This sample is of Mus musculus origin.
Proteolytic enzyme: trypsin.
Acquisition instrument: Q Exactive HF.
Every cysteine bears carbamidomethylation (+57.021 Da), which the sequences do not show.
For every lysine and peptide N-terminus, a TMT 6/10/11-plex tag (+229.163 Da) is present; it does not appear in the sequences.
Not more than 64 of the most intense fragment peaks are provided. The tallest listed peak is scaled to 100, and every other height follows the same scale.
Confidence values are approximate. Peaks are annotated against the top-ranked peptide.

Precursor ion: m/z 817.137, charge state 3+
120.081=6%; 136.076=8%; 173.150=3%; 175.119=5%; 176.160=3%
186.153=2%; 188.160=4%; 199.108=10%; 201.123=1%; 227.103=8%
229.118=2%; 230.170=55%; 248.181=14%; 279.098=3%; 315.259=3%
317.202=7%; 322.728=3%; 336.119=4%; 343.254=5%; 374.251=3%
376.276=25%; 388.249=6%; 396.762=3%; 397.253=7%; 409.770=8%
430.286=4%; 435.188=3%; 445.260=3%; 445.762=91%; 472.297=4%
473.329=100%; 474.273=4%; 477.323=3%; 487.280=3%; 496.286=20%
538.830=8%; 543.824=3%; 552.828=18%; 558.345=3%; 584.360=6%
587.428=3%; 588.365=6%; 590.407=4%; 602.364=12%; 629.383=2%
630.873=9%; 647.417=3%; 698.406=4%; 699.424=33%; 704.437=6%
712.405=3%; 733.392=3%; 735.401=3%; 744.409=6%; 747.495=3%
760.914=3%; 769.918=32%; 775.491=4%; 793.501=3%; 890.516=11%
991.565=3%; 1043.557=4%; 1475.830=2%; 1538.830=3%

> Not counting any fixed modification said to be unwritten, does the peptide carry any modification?
Yes. Modification list: deamidation on N4.

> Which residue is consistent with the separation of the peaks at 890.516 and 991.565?
Here the gap is 101.049, a match for threonine (T) with its residue mass of 101.048.

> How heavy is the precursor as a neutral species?
2448.389 Da, found by subtracting 1.00728 from the m/z and multiplying the difference by 3.

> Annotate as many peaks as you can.
- y(1) +K, 376.28
- y(2) +P, 473.33
- y(4) +PE, 699.42
- b(1) +K, 587.43
- b(2)^2 +G, 322.73
- b(3) +M, 775.49
- b(3)^2, 388.25
- b(4) +N(+0.98), 890.52
- b(4)^2, 445.76
- b(5) +T, 991.57
- b(5)^2, 496.29
- b(6)^2 +L, 552.83
- b(8)^2 +VG, 630.87
- b(9)^2 +Y, 712.41
- b(10) +D, 1538.83
- b(10)^2, 769.92
- y(3)-18, 584.36
- b(5)-18^2, 487.28
- b(6)-18^2, 543.82
- b(10)-18^2, 760.91
- a(3), 747.50
- PE-28 internal, 199.11
- DL-28 internal, 201.12
- PE internal, 227.10
- DL internal, 229.12
- YD internal, 279.10
- GYD internal, 336.12
- VGYD internal, 435.19
- imm. Y, 136.08
- tag ion, 230.17

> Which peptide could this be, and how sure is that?
KGMN(+0.98)TLVGYDLVPEPK
Estimated probability: 0.99
Close rivals: n/a

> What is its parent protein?
Cytochrome c oxidase subunit 5A, mitochondrial (Cox5a, P12787), residues 68 to 83.

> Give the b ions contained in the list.
b1, b2, b3, b4, b5, b6, b8, b9 and b10.